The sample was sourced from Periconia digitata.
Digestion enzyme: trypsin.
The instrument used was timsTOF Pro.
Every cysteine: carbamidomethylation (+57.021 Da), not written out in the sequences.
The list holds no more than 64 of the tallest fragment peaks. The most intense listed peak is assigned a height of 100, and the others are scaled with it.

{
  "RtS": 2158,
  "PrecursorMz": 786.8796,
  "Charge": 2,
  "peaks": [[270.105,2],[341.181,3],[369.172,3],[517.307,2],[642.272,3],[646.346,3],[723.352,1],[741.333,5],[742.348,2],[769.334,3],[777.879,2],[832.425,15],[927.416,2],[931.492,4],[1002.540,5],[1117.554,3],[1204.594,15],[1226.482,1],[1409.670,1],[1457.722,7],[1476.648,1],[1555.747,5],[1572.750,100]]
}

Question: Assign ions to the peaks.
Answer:
270.11  b3
341.18  a4
369.17  b4
517.31  y4
642.27  b7
646.35  y5
741.33  b8
777.88  p-H2O(2+)
832.43  y6
927.42  b9
931.49  y7
1002.54  y8
1117.55  y9
1204.59  y10
1457.72  y13
1572.75  p

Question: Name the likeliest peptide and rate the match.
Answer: DPGVSDAVWEQLTR
Reliability: high, 99%
Also possible: n/a

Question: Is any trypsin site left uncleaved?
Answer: Missed sites: 0.

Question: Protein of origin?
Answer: AAA+ ATPase domain-containing protein (PDIGIT_LOCUS12912, A0A9W4UQS9), residues 2195 to 2208.